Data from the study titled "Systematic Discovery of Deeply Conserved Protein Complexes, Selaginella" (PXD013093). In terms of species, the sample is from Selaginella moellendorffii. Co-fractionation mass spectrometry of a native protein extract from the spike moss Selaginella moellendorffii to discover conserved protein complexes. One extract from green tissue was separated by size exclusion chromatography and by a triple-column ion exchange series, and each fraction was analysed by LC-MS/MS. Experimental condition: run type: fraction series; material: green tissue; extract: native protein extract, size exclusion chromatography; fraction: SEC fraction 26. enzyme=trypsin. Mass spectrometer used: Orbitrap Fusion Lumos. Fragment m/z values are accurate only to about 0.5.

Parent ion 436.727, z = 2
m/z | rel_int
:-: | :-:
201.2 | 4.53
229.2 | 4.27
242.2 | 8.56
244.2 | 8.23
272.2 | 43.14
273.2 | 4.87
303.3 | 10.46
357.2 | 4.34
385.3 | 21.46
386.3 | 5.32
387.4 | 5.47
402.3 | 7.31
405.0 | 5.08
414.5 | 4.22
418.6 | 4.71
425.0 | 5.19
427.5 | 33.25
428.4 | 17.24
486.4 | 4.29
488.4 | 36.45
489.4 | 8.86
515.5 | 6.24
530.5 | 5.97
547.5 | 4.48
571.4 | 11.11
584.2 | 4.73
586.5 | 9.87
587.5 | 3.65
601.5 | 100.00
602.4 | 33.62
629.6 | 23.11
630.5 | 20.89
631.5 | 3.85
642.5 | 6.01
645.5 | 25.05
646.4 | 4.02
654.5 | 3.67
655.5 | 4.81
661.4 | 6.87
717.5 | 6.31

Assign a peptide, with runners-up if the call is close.
#1 DGVITDPR | 99%

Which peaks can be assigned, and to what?
244.2 (a3), 272.2 (b3 or y2), 385.3 (b4), 386.3 (b4 M+1), 387.4 (y3), 427.5 (precursor-H2O(2+)), 486.4 (b5), 488.4 (y4), 489.4 (y4 M+1), 601.5 (y5), 602.4 (y5 M+1)

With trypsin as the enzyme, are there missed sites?
Zero missed sites.

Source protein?
Amine oxidase domain-containing protein (SELMODRAFT_446650, D8ST96), residues 258 to 265 (other genes whose proteins hold it: 1).

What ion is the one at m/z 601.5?
The m/z 601.5 peak is y5, meaning the last 5 residues (ITDPR), charge 1+.

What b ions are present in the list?
b4 and b5.